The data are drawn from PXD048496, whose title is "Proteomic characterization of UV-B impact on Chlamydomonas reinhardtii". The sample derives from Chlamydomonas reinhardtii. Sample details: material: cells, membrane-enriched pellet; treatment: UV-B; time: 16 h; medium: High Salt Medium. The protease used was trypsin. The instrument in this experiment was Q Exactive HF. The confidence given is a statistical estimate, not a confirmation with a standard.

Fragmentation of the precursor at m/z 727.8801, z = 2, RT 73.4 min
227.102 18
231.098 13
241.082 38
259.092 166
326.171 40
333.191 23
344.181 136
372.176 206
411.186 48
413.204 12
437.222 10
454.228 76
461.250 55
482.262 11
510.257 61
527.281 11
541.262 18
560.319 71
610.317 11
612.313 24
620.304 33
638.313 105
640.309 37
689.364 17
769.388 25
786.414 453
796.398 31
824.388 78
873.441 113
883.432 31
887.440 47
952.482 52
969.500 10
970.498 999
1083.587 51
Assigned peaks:
970.498 y8
786.414 y6
372.176 b3
259.092 b2
344.181 a3
873.441 y7
638.313 internal PSPEVQ
454.228 internal PEVQ
560.319 y4
510.257 internal PSPEV
461.250 y3
952.482 y8-H2O
1083.587 y9
411.186 internal PSPE
326.171 internal PEV
241.082 b2-H2O
640.309 internal PEVQW
769.388 y6-NH3
333.191 y2
227.102 internal PE
689.364 y5
231.098 a2
413.204 internal SPEV
437.222 y7²⁺
Candidate: (+27.99)-TELLPSPEVQWK [85%]
Modifications: formylation on the N-terminus
Theoretical neutral mass: 1453.7453 Da
Error: +0.2 ppm
Explained intensity: 90%
Backbone bonds with an ion: 9 of 11
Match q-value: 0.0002
Neutral mass: 1453.746 Da